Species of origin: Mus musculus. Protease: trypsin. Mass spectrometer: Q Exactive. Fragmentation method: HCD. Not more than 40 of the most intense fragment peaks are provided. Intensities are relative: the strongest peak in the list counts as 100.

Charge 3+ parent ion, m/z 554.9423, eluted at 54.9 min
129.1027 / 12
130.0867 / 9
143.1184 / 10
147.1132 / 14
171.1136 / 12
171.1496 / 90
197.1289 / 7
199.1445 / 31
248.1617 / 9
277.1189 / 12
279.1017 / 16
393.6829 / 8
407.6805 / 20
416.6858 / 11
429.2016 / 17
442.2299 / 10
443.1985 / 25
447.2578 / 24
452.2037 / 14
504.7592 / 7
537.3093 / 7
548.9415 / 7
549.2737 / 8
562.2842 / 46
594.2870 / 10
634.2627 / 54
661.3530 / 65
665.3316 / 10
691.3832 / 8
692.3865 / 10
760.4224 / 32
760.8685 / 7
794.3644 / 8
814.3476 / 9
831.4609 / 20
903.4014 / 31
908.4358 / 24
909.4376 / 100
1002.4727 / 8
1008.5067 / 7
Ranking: {"MGRSSDPTAVVDAQTK": 0.99}
PTMs: none
Molecular formula: C67H115N21O26S
Theoretical neutral mass: 1661.8043 Da
Bonds covered: 8 of 15
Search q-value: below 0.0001
Protein: Choline dehydrogenase, mitochondrial (Chdh, Q8BJ64)
Measured neutral mass: 1661.805 Da
Peaks accounted for: 171.1496: internal VV-CO, 661.3530: y6, 634.2627: b6, 562.2842: y5, 760.4224: y7, 903.4014: b9, 199.1445: internal VV, 443.1985: b9-H2O²⁺, 447.2578: y4, 407.6805: b8-H2O²⁺, 831.4609: y8, 452.2037: b9²⁺, 147.1132: y1, 171.1136: internal AV, 129.1027: y1-H2O, 416.6858: b8²⁺, 143.1184: internal AV-CO, 814.3476: b8-H2O, 248.1617: y2, 130.0867: y1-NH3, 549.2737: precursor-NH3³⁺, 1002.4727: b10, 548.9415: precursor-H2O³⁺